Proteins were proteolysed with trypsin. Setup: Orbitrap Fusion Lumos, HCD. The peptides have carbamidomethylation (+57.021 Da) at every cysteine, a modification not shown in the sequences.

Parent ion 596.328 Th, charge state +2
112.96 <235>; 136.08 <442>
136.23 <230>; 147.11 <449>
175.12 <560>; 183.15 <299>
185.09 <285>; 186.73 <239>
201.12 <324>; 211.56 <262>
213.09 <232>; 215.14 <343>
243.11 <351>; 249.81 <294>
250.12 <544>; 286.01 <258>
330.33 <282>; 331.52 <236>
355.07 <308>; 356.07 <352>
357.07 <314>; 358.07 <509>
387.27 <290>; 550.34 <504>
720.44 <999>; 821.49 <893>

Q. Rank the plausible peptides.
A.
  AGNQTGLYVLR: very strong

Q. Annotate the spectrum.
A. 136.08 Y immonium, 175.12 y1+, 243.11 b3+, 387.27 y3+, 550.34 y4+, 720.44 y6+, 821.49 y7+